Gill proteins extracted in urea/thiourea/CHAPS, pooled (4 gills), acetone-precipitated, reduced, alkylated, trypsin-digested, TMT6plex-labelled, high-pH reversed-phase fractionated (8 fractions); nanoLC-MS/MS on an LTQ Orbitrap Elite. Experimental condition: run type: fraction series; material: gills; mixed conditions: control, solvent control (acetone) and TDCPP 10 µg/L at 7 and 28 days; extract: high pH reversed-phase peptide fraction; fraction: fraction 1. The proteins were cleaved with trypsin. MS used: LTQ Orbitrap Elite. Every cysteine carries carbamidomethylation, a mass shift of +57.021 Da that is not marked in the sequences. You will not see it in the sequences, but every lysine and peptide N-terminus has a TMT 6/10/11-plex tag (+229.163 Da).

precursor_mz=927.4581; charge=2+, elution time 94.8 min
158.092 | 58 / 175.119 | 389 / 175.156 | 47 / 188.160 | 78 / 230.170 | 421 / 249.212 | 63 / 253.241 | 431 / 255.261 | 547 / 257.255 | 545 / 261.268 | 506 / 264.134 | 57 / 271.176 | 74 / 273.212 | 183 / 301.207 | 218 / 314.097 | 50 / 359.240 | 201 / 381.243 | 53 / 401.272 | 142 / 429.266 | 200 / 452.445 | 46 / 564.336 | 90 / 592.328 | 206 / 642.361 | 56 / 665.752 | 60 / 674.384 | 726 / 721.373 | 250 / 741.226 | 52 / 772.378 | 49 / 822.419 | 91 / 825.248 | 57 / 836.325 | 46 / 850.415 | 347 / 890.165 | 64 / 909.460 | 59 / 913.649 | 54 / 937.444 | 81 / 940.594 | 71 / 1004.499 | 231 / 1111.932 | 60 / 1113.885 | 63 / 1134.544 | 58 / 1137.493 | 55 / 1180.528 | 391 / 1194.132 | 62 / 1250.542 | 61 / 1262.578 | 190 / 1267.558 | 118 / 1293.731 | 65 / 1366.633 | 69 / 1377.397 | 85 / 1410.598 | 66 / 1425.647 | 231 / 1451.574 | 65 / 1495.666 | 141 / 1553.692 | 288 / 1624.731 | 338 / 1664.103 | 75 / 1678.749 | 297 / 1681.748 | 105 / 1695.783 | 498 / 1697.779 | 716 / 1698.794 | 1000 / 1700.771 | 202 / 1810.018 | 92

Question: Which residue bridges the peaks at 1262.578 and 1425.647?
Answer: The step is 163.069; tyrosine (Y) has residue mass 163.063 and matches it.

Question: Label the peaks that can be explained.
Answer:
158.092,y1-NH3
175.119,y1
230.170,cleaved tag
271.176,y2-NH3
273.212,a1
301.207,b1
359.240,y3
401.272,a2
429.266,b2
564.336,a3
592.328,b3
674.384,y6
721.373,b4
772.378,y7-NH3
822.419,a5
850.415,b5
937.444,b6
1004.499,y9
1180.528,b8
1250.542,b9-NH3
1262.578,y11
1267.558,b9
1366.633,b10
1425.647,y12
1495.666,b11
1553.692,y13

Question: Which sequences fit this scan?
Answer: AQYEESQDSVEALR (confidence 99%)

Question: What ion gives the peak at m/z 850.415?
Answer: That peak, m/z 850.415, is b5: the first 5 residues (AQYEE), charge 1+.

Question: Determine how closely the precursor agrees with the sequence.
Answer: Calculated m/z: 927.4576; error: +0.6 ppm.

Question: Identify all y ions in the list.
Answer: y1, y3, y6, y9, y11, y12 and y13.